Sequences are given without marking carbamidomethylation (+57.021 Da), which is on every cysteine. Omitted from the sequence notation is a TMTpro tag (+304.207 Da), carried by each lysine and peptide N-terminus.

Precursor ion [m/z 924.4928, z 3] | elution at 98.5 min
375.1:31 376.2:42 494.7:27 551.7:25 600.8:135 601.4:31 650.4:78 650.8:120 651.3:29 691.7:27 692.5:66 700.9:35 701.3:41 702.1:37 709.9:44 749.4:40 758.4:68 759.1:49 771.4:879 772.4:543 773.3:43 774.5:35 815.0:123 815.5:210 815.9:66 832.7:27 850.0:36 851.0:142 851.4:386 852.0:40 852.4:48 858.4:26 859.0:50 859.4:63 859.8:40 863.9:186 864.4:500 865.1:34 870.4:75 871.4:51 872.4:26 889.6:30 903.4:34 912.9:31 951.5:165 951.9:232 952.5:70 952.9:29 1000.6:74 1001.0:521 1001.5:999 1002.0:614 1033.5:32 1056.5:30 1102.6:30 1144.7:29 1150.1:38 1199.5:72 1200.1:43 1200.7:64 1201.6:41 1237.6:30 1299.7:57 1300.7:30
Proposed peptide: AEPTGVEIVVTDLSEGVPAEVAER
Estimated confidence: good, 90%
Mods: only the fixed ones; Chemical formula: C114[13C]7H200N28[15N]2O43; Calculated monoisotopic mass: 2770.4561 Da; Precursor mass error: +0.2 ppm; Matched intensity: 44%; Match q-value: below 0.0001; Organism: Streptomyces formicae; Measured neutral mass: 2770.457 Da; Stretches of unproven order: E2-V6, E7-V9, T11-D12, E15-G16, P18-V21, A22-R24
Explained peaks:
375.1,y3+
376.2,b1+
600.8,b9++
650.8,b10++
758.4,b12++
771.4,y7+
772.4,y7+ isotope
815.0,b13++
859.4,b6+
870.4,y8+
871.4,y8+ isotope
951.9,b16++
1001.5,b17++
1056.5,y10+
1299.7,b10+
1300.7,b10+ isotope

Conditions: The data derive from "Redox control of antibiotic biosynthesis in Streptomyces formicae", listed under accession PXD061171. Taxon: Streptomyces formicae. Recorded for this sample: material: whole-cell biomass; medium: SFM agar; time: 5 days growth. Peptides were produced with trypsin as the protease. The instrument was Orbitrap Eclipse, and the fragmentation method was CID. Fragments were measured at unit resolution, so match them within 0.5 m/z.